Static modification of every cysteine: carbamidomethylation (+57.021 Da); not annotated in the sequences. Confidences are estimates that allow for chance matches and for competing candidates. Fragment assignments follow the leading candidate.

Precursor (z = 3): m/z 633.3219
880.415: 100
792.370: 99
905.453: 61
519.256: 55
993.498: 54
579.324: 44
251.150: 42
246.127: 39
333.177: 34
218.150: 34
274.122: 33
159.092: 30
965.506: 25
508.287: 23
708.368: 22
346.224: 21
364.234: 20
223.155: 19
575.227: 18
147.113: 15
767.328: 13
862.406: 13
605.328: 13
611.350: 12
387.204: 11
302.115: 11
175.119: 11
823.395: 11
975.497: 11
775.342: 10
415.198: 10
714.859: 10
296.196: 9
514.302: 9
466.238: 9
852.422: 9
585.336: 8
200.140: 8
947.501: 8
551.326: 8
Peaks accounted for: 147.113 is y1 +K, 218.150 is y2 +A, 333.177 is y3 +D, 519.256 is y4 +W, 792.370 is y6 +CI, 905.453 is y7 +I, 251.150 is b2 +HL, 364.234 is b3 +I, 508.287 is b5 +SG, 579.324 is b6 +A, 708.368 is b7 +E, 823.395 is b8 +D, 880.415 is b9 +G, 993.498 is b10 +L, 200.140 is y2-18, 775.342 is y6-17, 346.224 is b3-18, 862.406 is b9-18, 975.497 is b10-18, 223.155 is a2, 551.326 is a6, 852.422 is a9, 965.506 is a10, 246.127 is internal IC-28, 274.122 is internal IC, 302.115 is internal WD, 387.204 is internal LIC, 415.198 is internal IWD, 575.227 is internal CIWD, 159.092 is immonium W
Best candidate: HLISGAEDGLICIWDAK
Certainty: very strong, 99%
Elemental formula: C84H132N22O26S
Calculated mass: 1896.9404 Da
Precursor error: +1.8 ppm
From protein: p21-activated protein kinase-interacting protein 1 (PAK1IP1, Q9NWT1)
Organism: Homo sapiens
Neutral mass: 1896.944 Da

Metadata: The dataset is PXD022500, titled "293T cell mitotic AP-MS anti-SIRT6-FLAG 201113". The sample under study is from Homo sapiens. Experimental condition: strain: HEK293T; material: cells; treatment: paclitaxel (mitotic arrest); time: mitosis; medium: DMEM with 10% fetal bovine serum; extract: anti-FLAG immunoprecipitation, in-gel digest. Proteins were digested with trypsin. Fragmentation was carried out by HCD, with Q Exactive HF as the instrument.